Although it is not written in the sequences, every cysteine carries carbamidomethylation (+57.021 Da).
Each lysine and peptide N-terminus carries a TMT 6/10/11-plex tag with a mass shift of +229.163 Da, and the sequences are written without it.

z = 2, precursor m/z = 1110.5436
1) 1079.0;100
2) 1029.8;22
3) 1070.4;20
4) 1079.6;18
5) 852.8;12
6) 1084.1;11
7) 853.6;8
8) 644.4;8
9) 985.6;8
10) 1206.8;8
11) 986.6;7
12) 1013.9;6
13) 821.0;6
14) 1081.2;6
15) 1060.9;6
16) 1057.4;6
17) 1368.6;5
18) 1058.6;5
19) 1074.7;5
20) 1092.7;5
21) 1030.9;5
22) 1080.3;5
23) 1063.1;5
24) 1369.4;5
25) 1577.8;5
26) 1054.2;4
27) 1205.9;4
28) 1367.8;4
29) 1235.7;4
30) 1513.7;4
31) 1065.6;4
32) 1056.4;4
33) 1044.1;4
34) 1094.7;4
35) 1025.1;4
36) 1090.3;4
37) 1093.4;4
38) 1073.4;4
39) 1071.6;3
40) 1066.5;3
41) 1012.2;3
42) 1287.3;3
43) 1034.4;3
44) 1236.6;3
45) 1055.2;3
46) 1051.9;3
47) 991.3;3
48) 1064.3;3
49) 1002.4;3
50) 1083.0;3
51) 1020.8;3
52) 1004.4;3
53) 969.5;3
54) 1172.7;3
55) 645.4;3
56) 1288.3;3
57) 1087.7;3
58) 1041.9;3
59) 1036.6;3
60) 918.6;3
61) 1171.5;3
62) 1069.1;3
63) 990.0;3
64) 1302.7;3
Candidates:
1. CAAEEQGM[Oxidation]LPEDLSGVIR, long shot
Peak labels:
m/z 644.4: y6+
m/z 985.6: y9+
m/z 1235.7: b9+
m/z 1236.6: b9+ M+1
m/z 645.4: y6+ M+1
m/z 918.6: b6+
m/z 1302.7: y12+

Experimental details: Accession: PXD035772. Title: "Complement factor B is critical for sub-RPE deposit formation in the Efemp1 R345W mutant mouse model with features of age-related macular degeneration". Organism of origin: Mus musculus. Enzyme used for proteolysis: trypsin. Mass spectrometer Orbitrap Fusion Lumos, fragmentation CID. Expect fragment mass errors of up to 0.5 m/z.